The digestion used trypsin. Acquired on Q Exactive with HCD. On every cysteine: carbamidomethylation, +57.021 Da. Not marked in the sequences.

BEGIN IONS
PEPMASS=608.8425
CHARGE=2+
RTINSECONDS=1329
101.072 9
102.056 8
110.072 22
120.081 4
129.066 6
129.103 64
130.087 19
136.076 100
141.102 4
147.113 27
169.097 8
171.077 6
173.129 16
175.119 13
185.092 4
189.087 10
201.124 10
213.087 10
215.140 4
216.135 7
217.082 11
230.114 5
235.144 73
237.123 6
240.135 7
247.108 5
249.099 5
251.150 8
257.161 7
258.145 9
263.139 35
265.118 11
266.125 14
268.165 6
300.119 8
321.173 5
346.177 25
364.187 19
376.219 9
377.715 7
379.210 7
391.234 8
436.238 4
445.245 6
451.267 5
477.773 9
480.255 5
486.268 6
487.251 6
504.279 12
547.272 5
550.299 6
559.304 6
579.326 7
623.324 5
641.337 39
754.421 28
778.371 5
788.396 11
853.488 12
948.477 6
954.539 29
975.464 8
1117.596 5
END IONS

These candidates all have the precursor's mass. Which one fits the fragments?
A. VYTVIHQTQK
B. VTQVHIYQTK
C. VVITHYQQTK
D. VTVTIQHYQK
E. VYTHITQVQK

Final answer: A, VYTVIHQTQK. The b and y ion matches total 14 for A, 5 for B, 5 for C, 4 for D and 8 for E.

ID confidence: very likely, 90%
Identified fragments: 101.072 -> Q immonium, 110.072 -> H immonium, 129.103 -> y1-H2O, 130.087 -> y1-NH3, 136.076 -> Y immonium, 147.113 -> y1, 173.129 -> internal TV-CO, 201.124 -> internal TV, 230.114 -> internal QT, 235.144 -> a2, 237.123 -> internal YT-CO, 247.108 -> internal YT-H2O, 251.150 -> internal IH, 257.161 -> y2-H2O, 258.145 -> y2-NH3, 263.139 -> b2, 265.118 -> internal YT, 266.125 -> internal HQ, 321.173 -> y5^2, 346.177 -> b3-H2O, 364.187 -> b3, 376.219 -> y3, 377.715 -> y6^2, 379.210 -> internal IHQ, 445.245 -> b4-H2O, 451.267 -> internal TVIH, 477.773 -> y8^2, 480.255 -> internal IHQT, 486.268 -> y4-H2O, 487.251 -> y4-NH3, 504.279 -> y4, 550.299 -> y9-H2O^2, 559.304 -> y9^2, 623.324 -> y5-H2O, 641.337 -> y5, 754.421 -> y6, 853.488 -> y7, 954.539 -> y8, 1117.596 -> y9